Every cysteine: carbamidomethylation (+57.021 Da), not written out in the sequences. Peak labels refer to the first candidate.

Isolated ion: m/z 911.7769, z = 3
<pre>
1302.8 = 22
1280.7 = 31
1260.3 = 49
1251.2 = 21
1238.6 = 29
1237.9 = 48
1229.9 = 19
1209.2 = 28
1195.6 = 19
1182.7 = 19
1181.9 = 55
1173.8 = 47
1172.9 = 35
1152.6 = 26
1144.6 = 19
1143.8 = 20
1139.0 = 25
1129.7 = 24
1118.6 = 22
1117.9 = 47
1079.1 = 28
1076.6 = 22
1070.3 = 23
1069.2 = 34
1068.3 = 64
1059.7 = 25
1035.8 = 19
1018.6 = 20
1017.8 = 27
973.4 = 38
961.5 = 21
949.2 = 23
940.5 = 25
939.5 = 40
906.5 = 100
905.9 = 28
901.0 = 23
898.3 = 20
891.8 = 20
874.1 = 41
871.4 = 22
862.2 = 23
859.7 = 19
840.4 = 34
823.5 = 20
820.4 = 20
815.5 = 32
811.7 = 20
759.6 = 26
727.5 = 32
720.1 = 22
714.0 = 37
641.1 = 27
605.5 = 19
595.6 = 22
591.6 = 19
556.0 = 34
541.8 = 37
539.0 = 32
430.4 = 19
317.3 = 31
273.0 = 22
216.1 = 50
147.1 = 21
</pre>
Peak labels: y19(2+) at 1068.3, y21(2+) at 1181.9, b2 at 216.1, b23(2+) at 1237.9, y20(2+) at 1117.9, y24(3+) at 874.1, y9 at 939.5, y23(3+) at 840.4, b13(2+) at 727.5, y10(2+) at 539.0, y12 at 1280.7, y3 at 317.3, p-H2O(3+) at 905.9, b20(2+) at 1079.1, b22(2+) at 1209.2, y12(2+) at 641.1, y18(2+) at 1017.8, b21(2+) at 1152.6, y9 iso1 at 940.5, y17(2+) at 949.2, b3 at 273.0, y10 at 1076.6, y1 at 147.1, y7 at 811.7, b16(2+) at 898.3, b8-NH3 or b15-H2O(2+) at 820.4, y16(2+) at 891.8, y15(2+) at 823.5, b19(2+) at 1035.8, y4 at 430.4
Rank 1: NTGVQVTHNHVEDGFHGAFSFLGLK, carrying a sodium ion in place of a proton (+21.982 Da) at an undetermined site
Confidence: 0.90
Observed mass: 2732.309 Da

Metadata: The sample was sourced from Homo sapiens. Proteomic profiling of tumor and paired non-tumor liver tissues from patients with early-stage hepatocellular carcinoma, used to define proteomic subtypes with different clinical outcomes and candidate therapeutic targets. Each sample was pre-fractionated and analysed label-free. Tissue lysed in T-PER, FASP tryptic digestion, high-pH reversed-phase tip fractionation into 6 fractions; nanoLC (C18, 78 min gradient) on Orbitrap Fusion, label-free DDA with HCD and ion-trap MS2. The peptides come from proteins digested with trypsin. Instrument: Orbitrap Fusion (fragmentation by HCD). Fragment masses are of low resolution, good to about 0.5 m/z.